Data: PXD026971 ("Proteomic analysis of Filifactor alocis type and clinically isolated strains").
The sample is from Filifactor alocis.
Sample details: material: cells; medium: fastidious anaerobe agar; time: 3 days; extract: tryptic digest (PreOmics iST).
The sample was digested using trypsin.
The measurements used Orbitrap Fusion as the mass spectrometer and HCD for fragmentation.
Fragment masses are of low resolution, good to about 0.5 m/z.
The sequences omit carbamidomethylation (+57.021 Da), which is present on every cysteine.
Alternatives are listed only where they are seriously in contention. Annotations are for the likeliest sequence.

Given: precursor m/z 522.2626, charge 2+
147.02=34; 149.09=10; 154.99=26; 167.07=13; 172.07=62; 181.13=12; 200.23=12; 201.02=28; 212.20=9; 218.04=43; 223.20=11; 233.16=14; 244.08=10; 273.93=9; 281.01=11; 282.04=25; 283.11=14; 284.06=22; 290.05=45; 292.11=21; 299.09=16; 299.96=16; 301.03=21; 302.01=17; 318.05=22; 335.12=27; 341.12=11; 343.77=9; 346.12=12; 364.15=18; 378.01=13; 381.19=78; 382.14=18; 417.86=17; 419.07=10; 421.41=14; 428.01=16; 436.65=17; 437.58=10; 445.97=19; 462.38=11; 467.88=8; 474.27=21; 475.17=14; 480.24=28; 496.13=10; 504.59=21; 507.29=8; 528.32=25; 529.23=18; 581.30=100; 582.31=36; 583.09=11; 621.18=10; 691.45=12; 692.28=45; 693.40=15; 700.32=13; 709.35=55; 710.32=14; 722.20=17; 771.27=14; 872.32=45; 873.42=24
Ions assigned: 147.02: y1, 154.99: b2-NH3, 172.07: b2, 218.04: y2, 318.05: b3-NH3, 335.12: b3, 364.15: y3-NH3, 381.19: y3, 382.14: y3 isotope, 436.65: y7^2, 480.24: y4, 581.30: y5, 582.31: y5 isotope, 692.28: y6-NH3, 693.40: y6-NH3 isotope, 709.35: y6, 710.32: y6 isotope, 872.32: y7, 873.42: y7 isotope
Leading candidate: GNYQTVYAK
P(correct): 0.99
Chemical formula: C47H70N12O15; Error: +2.2 ppm; Matched intensity: 51%; Protein: Transglycosylase SLT domain protein (HMPREF0389_01513, D6GTS4); Protein positions: 250-258